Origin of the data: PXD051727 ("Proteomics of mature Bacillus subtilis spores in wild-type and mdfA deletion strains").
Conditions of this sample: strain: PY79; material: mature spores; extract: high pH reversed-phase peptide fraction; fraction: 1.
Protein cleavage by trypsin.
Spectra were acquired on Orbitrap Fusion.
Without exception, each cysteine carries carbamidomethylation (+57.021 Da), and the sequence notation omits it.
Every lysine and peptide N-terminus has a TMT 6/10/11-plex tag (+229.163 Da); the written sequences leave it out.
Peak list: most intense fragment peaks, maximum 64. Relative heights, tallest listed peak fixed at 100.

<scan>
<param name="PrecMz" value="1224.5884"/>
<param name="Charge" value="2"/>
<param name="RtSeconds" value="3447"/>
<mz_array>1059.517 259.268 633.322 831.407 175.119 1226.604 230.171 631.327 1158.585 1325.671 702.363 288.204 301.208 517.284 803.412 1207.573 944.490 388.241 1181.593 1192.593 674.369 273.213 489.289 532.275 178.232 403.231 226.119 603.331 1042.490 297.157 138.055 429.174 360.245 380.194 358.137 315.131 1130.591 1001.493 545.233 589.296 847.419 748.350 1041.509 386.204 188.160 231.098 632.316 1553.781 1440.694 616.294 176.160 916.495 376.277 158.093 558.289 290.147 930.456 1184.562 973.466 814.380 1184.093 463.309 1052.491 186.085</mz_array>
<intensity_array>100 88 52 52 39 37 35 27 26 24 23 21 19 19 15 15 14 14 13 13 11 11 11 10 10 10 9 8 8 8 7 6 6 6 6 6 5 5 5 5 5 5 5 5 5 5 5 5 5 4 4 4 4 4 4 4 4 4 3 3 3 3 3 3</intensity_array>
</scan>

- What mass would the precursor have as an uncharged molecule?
  Applying (m/z − 1.00728) × 2 yields 2447.162 Da.

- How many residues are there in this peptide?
  A total of 20 residues.

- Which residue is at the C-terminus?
  The residue is arginine (R).

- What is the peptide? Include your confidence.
  - ASENAEIDVPQAM[+15.9949]VDTELDR (0.99)

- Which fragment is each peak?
  158.093  y1-NH3
175.119  y1
226.119  int(PQ)
230.171  tag ion
231.098  int(TE)
273.213  a1
290.147  y2
297.157  int(PQA)
301.208  b1
315.131  int(ENA)
360.245  a2
386.204  y3-NH3
388.241  b2
403.231  y3
489.289  a3
517.284  b3
532.275  y4
603.331  a4
616.294  y5-NH3
631.327  b4
633.322  y5
674.369  a5
702.363  b5
748.350  y6
803.412  a6
814.380  b6-NH3
831.407  b6
847.419  y7
916.495  a7
930.456  y8-CH4SO
944.490  b7
1001.493  y9-CH4SO
1041.509  b8-H2O
1042.490  b8-NH3
1059.517  b8
1130.591  a9
1158.585  b9
1192.593  prec-CH4SO 2+
1226.604  y11-CH4SO
1325.671  y12-CH4SO
1440.694  y13-CH4SO
1553.781  y14-CH4SO

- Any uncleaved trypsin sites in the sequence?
  Missed cleavages: none.

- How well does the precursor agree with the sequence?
  The m/z calculates to 1224.5917, so the error is -2.7 ppm.